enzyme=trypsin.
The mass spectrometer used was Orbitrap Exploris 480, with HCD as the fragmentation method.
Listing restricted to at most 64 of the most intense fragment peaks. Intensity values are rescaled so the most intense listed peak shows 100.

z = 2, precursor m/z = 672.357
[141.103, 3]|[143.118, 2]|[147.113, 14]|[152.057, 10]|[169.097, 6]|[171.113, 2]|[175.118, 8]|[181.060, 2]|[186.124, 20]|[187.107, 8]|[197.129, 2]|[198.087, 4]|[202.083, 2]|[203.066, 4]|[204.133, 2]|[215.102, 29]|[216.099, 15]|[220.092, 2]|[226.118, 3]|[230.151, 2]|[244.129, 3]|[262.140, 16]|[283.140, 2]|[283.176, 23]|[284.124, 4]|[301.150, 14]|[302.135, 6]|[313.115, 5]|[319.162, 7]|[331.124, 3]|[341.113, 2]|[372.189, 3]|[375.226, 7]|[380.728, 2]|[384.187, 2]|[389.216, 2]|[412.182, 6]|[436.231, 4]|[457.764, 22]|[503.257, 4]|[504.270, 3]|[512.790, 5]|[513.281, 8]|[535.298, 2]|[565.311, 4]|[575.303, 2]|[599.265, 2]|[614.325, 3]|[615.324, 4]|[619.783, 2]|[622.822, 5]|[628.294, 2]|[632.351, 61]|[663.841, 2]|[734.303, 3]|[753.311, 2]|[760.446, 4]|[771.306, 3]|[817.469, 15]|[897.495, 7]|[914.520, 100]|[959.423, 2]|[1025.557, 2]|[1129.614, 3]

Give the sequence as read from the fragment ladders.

The precursor m/z of 672.357 at charge 2+ translates to a neutral mass of 1342.699 Da.

y ladder, read from the C-terminal end, beginning with water plus a proton (19.018):
y1 175.118: +156.100 = R
y3 436.231: +261.113 = tentatively F + N, order unknown
y4 535.298: +99.067 = V
y5 632.351: +97.053 = P
y6 760.446: +128.095 = K
y7 817.469: +57.023 = G
y8 914.520: +97.051 = P
y10 1129.614: +215.094 = tentatively N + T, or Q + S, order unknown
The last y ion falls 214.09 short of MH+, which corresponds to tentatively D + V, order unknown

b series, N-terminal end first, starting from the mass of a proton (1.007):
b2 215.102: +214.095 = tentatively D + V, order unknown
b3 302.135: +87.033 = S

Joining the ladders at b 302.135 and y 914.520: 128.06 = Q

So far the sequence reads [214.095 Da]SQPGKPV[261.113 Da]R, with masses in place of the unread parts.

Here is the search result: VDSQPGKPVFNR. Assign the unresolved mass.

214.095 = VD (calculated 214.095)
261.113 = FN (calculated 261.111)
The peptide's calculated mass is 1342.699 Da.

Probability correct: 99%
Peak assignments: 175.118 = y1, 436.231 = y3, 535.298 = y4, 632.351 = y5, 760.446 = y6, 380.728 = y6²⁺, 817.469 = y7, 914.520 = y8, 457.764 = y8²⁺, 1129.614 = y10, 565.311 = y10²⁺, 622.822 = y11²⁺, 215.102 = b2, 302.135 = b3, 615.324 = y5-NH3, 897.495 = y8-NH3, 1025.557 = y9-NH3, 513.281 = y9-NH3²⁺, 284.124 = b3-H2O, 412.182 = b4-H2O, 187.107 = a2, 663.841 = precursor-NH3²⁺, 186.124 = GK internal, 197.129 = PV internal, 198.087 = SQ-H2O internal, 203.066 = DS internal, 216.099 = SQ internal, 226.118 = QP internal, 283.140 = QPG internal, 283.176 = PGK internal, 313.115 = DSQ-H2O internal, 331.124 = DSQ internal